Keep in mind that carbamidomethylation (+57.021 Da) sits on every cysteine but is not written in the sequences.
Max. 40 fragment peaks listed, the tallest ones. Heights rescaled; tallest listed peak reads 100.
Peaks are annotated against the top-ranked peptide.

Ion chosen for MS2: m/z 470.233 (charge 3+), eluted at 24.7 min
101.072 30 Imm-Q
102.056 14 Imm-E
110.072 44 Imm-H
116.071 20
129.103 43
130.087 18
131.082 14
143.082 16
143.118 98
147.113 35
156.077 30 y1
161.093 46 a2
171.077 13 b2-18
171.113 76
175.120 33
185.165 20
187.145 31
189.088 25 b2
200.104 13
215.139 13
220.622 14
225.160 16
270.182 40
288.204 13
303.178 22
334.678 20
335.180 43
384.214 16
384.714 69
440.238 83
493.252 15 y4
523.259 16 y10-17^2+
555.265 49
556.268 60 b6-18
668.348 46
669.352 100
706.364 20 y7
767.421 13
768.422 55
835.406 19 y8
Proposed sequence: TSSAQVEGGVHSLH - 85%
Mods: none
Chemical formula: C58H93N19O22
Calculated mass: 1407.6743 Da
Share of listed intensity explained: 24%
Bond coverage: 5 of 13
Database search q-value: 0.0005
Species: Homo sapiens
Neutral mass: 1407.677 Da
Cleavage: one end was not made by the enzyme
Residues the ladder does not order: T1-S2, S3-V6, G8-V10, H11-L13

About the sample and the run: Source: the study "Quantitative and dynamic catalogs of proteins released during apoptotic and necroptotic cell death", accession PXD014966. organism=Homo sapiens. The sample: time: 1 h; method: label-free. The protease here was trypsin. Fragmentation by HCD.